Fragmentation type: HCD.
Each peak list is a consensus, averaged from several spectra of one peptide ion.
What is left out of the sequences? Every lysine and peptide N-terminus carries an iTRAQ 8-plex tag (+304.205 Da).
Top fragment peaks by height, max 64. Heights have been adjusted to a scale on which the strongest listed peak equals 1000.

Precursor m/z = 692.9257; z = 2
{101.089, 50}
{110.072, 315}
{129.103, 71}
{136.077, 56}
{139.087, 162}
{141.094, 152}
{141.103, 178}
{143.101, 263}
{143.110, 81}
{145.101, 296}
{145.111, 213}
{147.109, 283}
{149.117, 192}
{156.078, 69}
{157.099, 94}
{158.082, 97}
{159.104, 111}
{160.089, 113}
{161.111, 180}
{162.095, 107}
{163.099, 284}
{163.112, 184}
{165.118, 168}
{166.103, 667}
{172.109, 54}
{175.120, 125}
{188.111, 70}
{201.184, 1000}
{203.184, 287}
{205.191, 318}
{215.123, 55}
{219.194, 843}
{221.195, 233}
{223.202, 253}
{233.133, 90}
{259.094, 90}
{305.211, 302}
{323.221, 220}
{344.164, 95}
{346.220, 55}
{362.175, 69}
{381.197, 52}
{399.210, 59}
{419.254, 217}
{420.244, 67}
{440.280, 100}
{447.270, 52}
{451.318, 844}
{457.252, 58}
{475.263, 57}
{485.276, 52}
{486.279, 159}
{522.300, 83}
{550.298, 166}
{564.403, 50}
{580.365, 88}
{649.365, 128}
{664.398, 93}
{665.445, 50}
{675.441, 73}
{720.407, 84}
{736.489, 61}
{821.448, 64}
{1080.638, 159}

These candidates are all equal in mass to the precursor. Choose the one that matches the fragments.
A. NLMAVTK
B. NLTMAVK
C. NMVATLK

Best fit: C

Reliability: 0.99
Peak annotations:
| m/z | ion |
|---|---|
| 305.21 | whole tag |
| 419.25 | b(1) |
| 451.32 | y(1) |
| 522.30 | a(2) |
| 550.30 | b(2) |
| 564.40 | y(2) |
| 649.37 | b(3) |
| 665.45 | y(3) |
| 720.41 | b(4) |
| 736.49 | y(4) |
| 821.45 | b(5) |